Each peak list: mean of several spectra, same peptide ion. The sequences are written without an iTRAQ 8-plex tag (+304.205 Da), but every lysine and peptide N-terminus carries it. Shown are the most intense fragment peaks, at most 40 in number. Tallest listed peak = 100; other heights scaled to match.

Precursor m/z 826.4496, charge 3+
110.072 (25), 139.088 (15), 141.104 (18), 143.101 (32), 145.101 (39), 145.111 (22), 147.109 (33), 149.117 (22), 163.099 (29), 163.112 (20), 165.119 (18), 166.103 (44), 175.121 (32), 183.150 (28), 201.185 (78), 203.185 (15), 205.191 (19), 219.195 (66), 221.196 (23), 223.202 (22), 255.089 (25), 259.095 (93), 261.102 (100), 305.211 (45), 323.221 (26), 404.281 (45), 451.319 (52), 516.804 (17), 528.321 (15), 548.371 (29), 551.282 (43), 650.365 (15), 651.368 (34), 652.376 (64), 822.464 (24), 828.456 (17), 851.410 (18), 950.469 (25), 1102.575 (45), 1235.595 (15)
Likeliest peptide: TSDN(+0.98)GAVIDGPLPLN(+0.98)GAQK (confidence 0.90)
Molecular formula: C93[13C]14H177N27[15N]2O37
Theoretical neutral mass: 2476.3271 Da
Protein: Uncharacterized sulfatase YdeN (ydeN, P77318)
Location: 343-361
Order not shown by the fragments: T1-A6, I8-D9, P11-L12, P13-L14, N15-Q18
Peak labels:
110.072 25 unknown
139.088 15 unknown
141.104 18 unknown
143.101 32 unknown
145.101 39 unknown
145.111 22 unknown
147.109 33 unknown
149.117 22 unknown
163.099 29 unknown
163.112 20 unknown
165.119 18 unknown
166.103 44 unknown
175.121 32 unknown
183.150 28 unknown
201.185 78 unknown
203.185 15 unknown
205.191 19 unknown
219.195 66 unknown
221.196 23 unknown
223.202 22 unknown
255.089 25 unknown
259.095 93 unknown
261.102 100 unknown
305.211 45 whole tag
323.221 26 unknown
404.281 45 unknown
451.319 52 y1
516.804 17 y7^2+
528.321 15 unknown
548.371 29 unknown
551.282 43 unknown
650.365 15 y10^2+
651.368 34 unknown
652.376 64 unknown
822.464 24 y5
828.456 17 unknown
851.410 18 b6
950.469 25 b7
1102.575 45 unknown
1235.595 15 b10

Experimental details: The biological source of the sample is Escherichia coli. Note that fragmentation was by HCD.